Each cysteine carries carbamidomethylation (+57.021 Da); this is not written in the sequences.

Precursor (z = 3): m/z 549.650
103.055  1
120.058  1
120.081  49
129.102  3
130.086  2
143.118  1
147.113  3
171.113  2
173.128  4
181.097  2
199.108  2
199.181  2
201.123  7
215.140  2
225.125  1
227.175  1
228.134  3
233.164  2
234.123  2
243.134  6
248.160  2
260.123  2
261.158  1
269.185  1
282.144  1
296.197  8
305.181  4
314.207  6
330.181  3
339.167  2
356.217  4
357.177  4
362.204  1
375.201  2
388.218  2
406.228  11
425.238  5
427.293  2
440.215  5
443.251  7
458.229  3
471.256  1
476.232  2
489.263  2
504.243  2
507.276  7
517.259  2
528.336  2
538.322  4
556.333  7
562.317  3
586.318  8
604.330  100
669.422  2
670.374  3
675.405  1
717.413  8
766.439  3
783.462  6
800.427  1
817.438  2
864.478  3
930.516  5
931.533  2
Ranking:
1. ISLLELNFLPTTGTK, very high
Chemical formula: C76H127N17O23
Calculated mass: 1645.9291 Da
Explained intensity: 87%
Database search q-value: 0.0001
Source protein: 26S proteasome non-ATPase regulatory subunit 8 (psmd8, Q6IQH4)
Taxon: Danio rerio
Measured neutral mass: 1645.928 Da
Annotation: imm(F) = 120.08, y1-H2O = 129.10, y1-NH3 = 130.09, y1 = 147.11, internal-PT-CO = 171.11, a2 = 173.13, internal-PT-H2O = 181.10, internal-PT = 199.11, internal-LL-CO = 199.18, b2 = 201.12, internal-LE-CO = 215.14, internal-LE-H2O = 225.13, internal-LL = 227.18, internal-LN = 228.13, internal-FL-CO = 233.16, internal-LE = 243.13, y2 = 248.16, internal-TTG = 260.12, internal-FL = 261.16, b3-H2O = 296.20, y3 = 305.18, b3 = 314.21, internal-ELN-H2O = 339.17, internal-LLE = 356.22, internal-ELN = 357.18, internal-LNF = 375.20, y4-H2O = 388.22, y4 = 406.23, b4 = 427.29, internal-SLLE = 443.25, y5-H2O = 489.26, internal-ELNF = 504.24, y5 = 507.28, a5 = 528.34, b5-H2O = 538.32, b5 = 556.33, y6-H2O = 586.32, y6 = 604.33, b6 = 669.42, y7 = 717.41, b7-NH3 = 766.44, b7 = 783.46, y8 = 864.48, b8 = 930.52

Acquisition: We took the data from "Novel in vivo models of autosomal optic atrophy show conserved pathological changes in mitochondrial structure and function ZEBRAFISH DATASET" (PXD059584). The analysed material came from Danio rerio. Sample conditions: material: larval heads. Digestion enzyme: trypsin. Instrument | Q Exactive. Where isotope peaks gave a fragment's charge, it was converted to its singly charged m/z.